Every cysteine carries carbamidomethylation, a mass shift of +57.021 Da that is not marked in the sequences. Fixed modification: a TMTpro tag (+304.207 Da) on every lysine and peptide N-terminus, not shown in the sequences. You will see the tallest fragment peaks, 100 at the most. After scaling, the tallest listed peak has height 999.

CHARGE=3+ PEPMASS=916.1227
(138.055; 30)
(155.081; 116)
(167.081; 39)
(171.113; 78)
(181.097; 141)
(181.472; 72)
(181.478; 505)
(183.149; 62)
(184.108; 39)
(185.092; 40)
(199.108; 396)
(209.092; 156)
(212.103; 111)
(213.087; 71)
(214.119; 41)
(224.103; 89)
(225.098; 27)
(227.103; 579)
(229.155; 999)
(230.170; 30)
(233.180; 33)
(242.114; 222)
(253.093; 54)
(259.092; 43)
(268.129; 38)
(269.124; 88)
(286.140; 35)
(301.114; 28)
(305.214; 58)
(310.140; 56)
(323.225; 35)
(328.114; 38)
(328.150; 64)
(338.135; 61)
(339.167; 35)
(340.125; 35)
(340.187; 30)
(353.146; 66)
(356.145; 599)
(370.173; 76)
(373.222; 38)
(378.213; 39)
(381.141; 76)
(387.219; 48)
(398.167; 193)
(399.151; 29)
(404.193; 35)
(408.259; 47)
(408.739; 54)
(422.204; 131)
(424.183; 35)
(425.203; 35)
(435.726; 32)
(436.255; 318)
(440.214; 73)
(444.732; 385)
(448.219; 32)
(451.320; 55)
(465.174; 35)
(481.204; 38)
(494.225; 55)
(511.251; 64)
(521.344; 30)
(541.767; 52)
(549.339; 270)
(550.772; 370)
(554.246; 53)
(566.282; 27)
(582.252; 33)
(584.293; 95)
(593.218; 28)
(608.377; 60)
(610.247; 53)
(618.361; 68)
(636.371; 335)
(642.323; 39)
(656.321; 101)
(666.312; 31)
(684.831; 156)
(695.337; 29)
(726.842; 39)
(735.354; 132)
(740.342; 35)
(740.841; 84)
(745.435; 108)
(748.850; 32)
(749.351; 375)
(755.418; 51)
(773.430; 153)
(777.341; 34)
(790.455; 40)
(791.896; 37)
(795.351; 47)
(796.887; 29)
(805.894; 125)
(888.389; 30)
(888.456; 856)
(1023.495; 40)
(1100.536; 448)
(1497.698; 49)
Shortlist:
  MLSHDPDPNGELLPGSPTPEEPI, probability 0.99
Molecular formula: C114[13C]7H189N27[15N]2O41S
Monoisotopic mass: 2745.3492 Da
Mass error: -1.1 ppm
Explained intensity: 83%
Bond coverage: 13 of 22
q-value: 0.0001
Assigned peaks: [(229.155, "y2"), (584.293, "y5"), (1023.495, "y10"), (436.255, "b1"), (549.339, "b2"), (636.371, "b3"), (773.430, "b4"), (387.219, "b4^2+"), (888.456, "b5"), (444.732, "b5^2+"), (1100.536, "b7"), (550.772, "b7^2+"), (656.321, "b9^2+"), (684.831, "b10^2+"), (1497.698, "b11"), (749.351, "b11^2+"), (805.894, "b12^2+"), (340.187, "y3-H2O"), (566.282, "y5-H2O"), (618.361, "b3-H2O"), (755.418, "b4-H2O"), (378.213, "b4-H2O^2+"), (435.726, "b5-H2O^2+"), (541.767, "b7-H2O^2+"), (740.342, "b11-H2O^2+"), (740.841, "b11-NH3^2+"), (796.887, "b12-H2O^2+"), (408.259, "a1"), (521.344, "a2"), (608.377, "a3"), (745.435, "a4"), (155.081, "internal PG"), (167.081, "internal SP-H2O"), (171.113, "internal PT-CO"), (181.097, "internal PT-H2O"), (184.108, "internal PN-CO"), (185.092, "internal SP"), (199.108, "internal PT"), (209.092, "internal PE-H2O"), (212.103, "internal PN"), (213.087, "internal DP"), (224.103, "internal PGS-H2O"), (225.098, "internal SH"), (227.103, "internal PE"), (242.114, "internal PGS"), (253.093, "internal HD"), (259.092, "internal EE"), (268.129, "internal SPT-H2O"), (269.124, "internal PNG"), (286.140, "internal SPT"), (301.114, "internal NGE"), (310.140, "internal PDP"), (328.114, "internal DPD"), (328.150, "internal TPE"), (338.135, "internal PEE-H2O"), (339.167, "internal PGSP"), (340.125, "internal SHD"), (356.145, "internal PEE"), (398.167, "internal PNGE"), (424.183, "internal PDPN"), (425.203, "internal PTPE"), (440.214, "internal PGSPT"), (465.174, "internal HDPD"), (481.204, "internal PDPNG"), (511.251, "internal PNGEL"), (554.246, "internal PTPEE"), (610.247, "internal PDPNGE"), (305.214, "whole tag")]

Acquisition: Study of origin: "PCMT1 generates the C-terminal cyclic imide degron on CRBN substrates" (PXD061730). The study covers Homo sapiens and Mus musculus. Sample conditions: run type: fraction series; material: hippocampus; tmt channels: wild type and Crbn knockout mice (4 each); fraction: 14. Proteins were digested with trypsin. Acquired on Orbitrap Eclipse with HCD.